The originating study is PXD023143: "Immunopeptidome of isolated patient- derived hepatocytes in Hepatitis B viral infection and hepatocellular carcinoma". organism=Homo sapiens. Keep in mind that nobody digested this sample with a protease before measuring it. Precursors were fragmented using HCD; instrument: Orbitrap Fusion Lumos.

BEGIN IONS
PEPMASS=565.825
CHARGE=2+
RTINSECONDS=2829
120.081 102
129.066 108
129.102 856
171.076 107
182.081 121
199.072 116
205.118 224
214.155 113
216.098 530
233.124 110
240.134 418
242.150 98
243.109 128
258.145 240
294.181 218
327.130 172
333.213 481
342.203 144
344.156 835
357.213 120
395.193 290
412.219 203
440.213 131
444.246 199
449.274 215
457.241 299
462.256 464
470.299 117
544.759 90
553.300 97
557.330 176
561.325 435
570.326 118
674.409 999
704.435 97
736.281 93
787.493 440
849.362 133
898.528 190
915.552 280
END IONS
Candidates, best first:
#1 TNQILVEKSV 0.99
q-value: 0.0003
Protein's organism: Homo sapiens
Precursor neutral mass: 1129.635 Da
Residues the ladder does not order: T1-N2, S9-V10
Matched peaks: 205.118 y2, 333.213 y3, 462.256 y4, 561.325 y5, 674.409 y6, 787.493 y7, 915.552 y8, 216.098 b2, 344.156 b3, 457.241 b4, 570.326 b5, 444.246 y4-H2O, 898.528 y8-NH3, 449.274 y8-H2O(2+), 199.072 b2-NH3, 327.130 b3-NH3, 440.213 b4-NH3, 553.300 b5-NH3, 214.155 internal QI-CO, 240.134 internal EK-H2O, 242.150 internal QI, 243.109 internal NQ, 258.145 internal EK, 342.203 internal LVE, 357.213 internal VEK, 470.299 internal LVEK